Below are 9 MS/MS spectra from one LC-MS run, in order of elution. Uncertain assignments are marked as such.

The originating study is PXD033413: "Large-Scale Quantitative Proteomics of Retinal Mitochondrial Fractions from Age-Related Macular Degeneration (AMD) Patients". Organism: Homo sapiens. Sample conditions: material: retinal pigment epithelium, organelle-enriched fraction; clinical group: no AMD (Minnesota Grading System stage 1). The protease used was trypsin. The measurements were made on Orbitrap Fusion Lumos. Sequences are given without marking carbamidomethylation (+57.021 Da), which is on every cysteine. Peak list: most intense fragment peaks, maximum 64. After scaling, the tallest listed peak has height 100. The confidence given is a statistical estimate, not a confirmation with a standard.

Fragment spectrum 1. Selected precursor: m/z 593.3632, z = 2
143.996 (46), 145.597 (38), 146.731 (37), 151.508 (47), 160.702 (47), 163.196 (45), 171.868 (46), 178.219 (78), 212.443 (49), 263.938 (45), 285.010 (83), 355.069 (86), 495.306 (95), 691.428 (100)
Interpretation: VAPARPPPKPR
Assignment confidence: tentative, 60%
Peak annotations:
b5	495.306
y6	691.428

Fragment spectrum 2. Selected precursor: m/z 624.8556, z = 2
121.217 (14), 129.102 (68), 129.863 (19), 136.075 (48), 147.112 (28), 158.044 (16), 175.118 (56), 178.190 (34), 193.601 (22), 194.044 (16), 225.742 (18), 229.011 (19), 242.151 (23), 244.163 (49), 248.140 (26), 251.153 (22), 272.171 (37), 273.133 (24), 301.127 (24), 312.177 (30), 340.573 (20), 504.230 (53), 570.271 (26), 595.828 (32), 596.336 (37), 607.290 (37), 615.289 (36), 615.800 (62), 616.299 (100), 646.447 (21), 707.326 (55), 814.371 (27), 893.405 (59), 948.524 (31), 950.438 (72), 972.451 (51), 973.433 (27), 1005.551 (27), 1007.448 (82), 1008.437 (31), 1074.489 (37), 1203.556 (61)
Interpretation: KATPGAHTGAIPK
Assignment confidence: good, 90%
Precursor mass error: -1.6 ppm; Protein match: Armadillo repeat-containing X-linked protein 2 (ARMCX2, Q7L311); Location: 258-270; Organism: Homo sapiens
Peak annotations:
y1-H2O	129.102
y1	147.112
y2	244.163
y10	948.524
b11	1005.551

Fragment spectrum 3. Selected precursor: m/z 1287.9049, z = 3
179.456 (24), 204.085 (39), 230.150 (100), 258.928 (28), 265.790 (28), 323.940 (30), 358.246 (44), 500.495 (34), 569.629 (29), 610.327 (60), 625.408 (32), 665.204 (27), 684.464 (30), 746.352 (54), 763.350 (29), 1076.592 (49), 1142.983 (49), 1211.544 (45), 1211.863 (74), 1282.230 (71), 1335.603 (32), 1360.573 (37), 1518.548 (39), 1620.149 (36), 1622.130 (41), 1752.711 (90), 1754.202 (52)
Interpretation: TKKPGISDVTDYSDRGDSDMDEATYSSSQDHQTPK
Assignment confidence: tentative, 60%
Peak annotations:
b2	230.150
b3	358.246
y5	610.327
b6	625.408
precursor-NH3+++	1282.230
y24++	1360.573
y32++	1752.711

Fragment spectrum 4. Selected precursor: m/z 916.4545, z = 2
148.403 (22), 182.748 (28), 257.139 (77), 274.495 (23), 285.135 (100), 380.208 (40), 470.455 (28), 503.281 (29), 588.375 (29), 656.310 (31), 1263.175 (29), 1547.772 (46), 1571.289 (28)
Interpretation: HFLEESEKEDLNITK
Assignment confidence: tentative, 60%
Peak annotations:
a2	257.139
b2	285.135
b3-H2O	380.208
y5	588.375
b5	656.310
y13	1547.772

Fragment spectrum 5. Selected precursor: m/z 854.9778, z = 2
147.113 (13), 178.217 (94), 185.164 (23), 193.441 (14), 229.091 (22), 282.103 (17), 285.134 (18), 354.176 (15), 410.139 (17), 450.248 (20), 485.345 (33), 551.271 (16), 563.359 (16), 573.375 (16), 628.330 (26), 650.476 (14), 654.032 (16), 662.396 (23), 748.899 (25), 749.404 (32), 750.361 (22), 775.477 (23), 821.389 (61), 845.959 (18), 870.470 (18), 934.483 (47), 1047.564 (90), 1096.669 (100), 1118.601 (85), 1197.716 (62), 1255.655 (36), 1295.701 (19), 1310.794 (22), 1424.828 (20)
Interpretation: VLLGAHALLANGSVMSR
Assignment confidence: good, 90%
Precursor mass error: -2.6 ppm; Protein match: Translation initiation factor eIF2B subunit delta (EIF2B4, Q9UI10); Location: 401-417; Organism: Homo sapiens
Peak annotations:
a2	185.164
y12++	628.330
b7	662.396
y15++	748.899
y15++ iso1	749.404
y7	750.361
b8	775.477
y8	821.389
precursor-H2O++	845.959
y9	934.483
y10	1047.564
y11	1118.601
y12	1255.655

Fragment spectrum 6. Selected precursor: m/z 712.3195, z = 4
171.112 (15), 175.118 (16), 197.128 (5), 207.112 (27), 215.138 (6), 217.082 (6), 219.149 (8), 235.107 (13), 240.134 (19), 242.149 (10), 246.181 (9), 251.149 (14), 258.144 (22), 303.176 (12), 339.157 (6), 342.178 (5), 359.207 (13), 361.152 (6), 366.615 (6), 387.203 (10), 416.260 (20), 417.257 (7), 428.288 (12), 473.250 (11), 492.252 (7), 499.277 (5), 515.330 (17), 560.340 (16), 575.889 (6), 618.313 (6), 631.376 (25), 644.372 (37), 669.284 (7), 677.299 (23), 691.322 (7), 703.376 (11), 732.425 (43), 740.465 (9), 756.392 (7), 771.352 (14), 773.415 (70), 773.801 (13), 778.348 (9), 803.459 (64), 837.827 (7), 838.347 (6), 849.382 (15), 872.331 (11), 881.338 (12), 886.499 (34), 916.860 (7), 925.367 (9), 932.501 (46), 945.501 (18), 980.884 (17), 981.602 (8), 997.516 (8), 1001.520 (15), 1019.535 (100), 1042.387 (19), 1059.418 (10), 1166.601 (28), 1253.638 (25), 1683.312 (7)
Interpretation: HLESSDEDEKMDEESAQIEEVLQR
Assignment confidence: firm, 99%
Precursor mass error: -2.5 ppm; Protein match: Utrophin (UTRN, P46939); Location: 1792-1815; Organism: Homo sapiens
Peak annotations:
y1	175.118
b2	251.149
y2	303.176
y3	416.260
y4	515.330
y5	644.372
b6	669.284
y6-NH3	756.392
y6	773.415
b14++	837.827
b15-H2O++	872.331
b15++	881.338
y7	886.499
b16++	916.860
b17++	980.884
y8-NH3	997.516
b9	1042.387
Another precursor seems to contribute: GLSFSEATASNLVK (2+), giving b2 171.112, y2 246.181, b3 258.144, y5 560.340, y6 631.376, y7 732.425, y8 803.459, y9 932.501, y10 1019.535, y11 1166.601, y12 1253.638

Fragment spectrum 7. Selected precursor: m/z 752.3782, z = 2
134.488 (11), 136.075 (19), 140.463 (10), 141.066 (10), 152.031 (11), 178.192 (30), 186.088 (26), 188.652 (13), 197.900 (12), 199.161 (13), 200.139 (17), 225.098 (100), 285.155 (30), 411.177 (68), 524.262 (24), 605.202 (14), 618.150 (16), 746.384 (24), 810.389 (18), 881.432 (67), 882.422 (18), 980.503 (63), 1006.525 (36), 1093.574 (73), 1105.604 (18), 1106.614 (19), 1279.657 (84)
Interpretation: SHWLVAALCSFGR
Assignment confidence: good, 90%
Precursor mass error: -2.3 ppm; Protein match: Bcl-2-related ovarian killer protein (BOK, Q9UMX3); Location: 187-199; Organism: Homo sapiens
Peak annotations:
b2	225.098
b3	411.177
b4	524.262
y7	810.389
y8	881.432
y9	980.503
y10	1093.574
y11	1279.657

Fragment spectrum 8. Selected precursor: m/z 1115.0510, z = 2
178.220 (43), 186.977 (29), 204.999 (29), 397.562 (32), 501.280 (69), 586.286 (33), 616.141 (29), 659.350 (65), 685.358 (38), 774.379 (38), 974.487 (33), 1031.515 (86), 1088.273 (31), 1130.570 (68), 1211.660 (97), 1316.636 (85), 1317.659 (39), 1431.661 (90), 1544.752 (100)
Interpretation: SEGALQVLDGEVGSLDGTPQTR
Assignment confidence: good, 90%
Precursor mass error: -2.1 ppm; Protein match: KN motif and ankyrin repeat domain-containing protein 3 (KANK3, Q6NY19); Location: 280-301; Organism: Homo sapiens
Peak annotations:
y4	501.280
b6	586.286
y6	659.350
b7	685.358
y7	774.379
y9	974.487
y10	1031.515
y11	1130.570
y13	1316.636
y14	1431.661
y15	1544.752

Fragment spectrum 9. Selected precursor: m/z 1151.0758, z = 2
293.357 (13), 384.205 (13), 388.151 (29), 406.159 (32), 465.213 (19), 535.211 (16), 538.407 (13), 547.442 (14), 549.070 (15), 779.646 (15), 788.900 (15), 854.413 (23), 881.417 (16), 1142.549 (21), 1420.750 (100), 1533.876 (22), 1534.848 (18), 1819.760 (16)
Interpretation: EFEFSQLPLKVEFLECSAK
Assignment confidence: tentative, 60%
Peak annotations:
b3-H2O	388.151
b3	406.159
y4	465.213
b4-H2O	535.211
b13-H2O++	788.900
y7	854.413
b7	881.417
precursor-NH3++	1142.549
y12	1420.750